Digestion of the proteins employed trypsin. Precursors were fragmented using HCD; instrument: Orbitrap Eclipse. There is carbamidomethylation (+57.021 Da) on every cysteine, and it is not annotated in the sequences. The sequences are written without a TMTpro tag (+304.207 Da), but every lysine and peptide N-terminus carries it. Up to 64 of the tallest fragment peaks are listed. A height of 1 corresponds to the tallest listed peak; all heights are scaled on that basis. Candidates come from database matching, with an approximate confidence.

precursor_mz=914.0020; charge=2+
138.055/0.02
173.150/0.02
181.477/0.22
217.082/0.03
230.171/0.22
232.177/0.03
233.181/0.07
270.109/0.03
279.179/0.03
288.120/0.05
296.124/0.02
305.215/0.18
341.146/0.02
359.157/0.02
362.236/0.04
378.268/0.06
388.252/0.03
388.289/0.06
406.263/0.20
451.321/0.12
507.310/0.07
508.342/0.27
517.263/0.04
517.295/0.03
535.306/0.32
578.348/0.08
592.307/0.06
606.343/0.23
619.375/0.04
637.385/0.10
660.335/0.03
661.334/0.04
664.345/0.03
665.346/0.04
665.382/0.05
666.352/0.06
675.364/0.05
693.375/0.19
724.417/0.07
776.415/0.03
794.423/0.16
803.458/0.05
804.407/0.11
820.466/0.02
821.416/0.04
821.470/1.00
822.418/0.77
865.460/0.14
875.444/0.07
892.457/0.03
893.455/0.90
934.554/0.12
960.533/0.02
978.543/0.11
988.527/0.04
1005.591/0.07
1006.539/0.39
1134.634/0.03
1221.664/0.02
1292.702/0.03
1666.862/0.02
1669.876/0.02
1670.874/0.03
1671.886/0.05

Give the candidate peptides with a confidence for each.
TEASEALPSEGK 0.99

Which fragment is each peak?
internal SE at 217.082, internal EAS-H2O at 270.109, internal EAS at 288.120, whole tag at 305.215, internal ASEA at 359.157, a1 at 378.268, b1 at 406.263, y1 at 451.321, a2 at 507.310, y2 at 508.342, b2-H2O at 517.295, b2 at 535.306, a3 at 578.348, b3 at 606.343, y3-H2O at 619.375, y3 at 637.385, a4 at 665.382, b4-H2O at 675.364, b4 at 693.375, y4 at 724.417, a5 at 794.423, y5-H2O at 803.458, b5-H2O at 804.407, y5 at 821.470, b5 at 822.418, a6 at 865.460, b6-H2O at 875.444, b6 at 893.455, y6 at 934.554, a7 at 978.543, b7-H2O at 988.527, y7 at 1005.591, b7 at 1006.539, y8 at 1134.634, y9 at 1221.664, y10 at 1292.702

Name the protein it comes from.
Chromogranin-A (Chga, P26339, Mus musculus), residues 291 to 302.

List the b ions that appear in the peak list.
b1, b2, b3, b4, b5, b6 and b7.

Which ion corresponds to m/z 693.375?
At m/z 693.375: b4, corresponding to the first 4 residues (TEAS), charge 1+.

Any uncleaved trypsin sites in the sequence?
None present.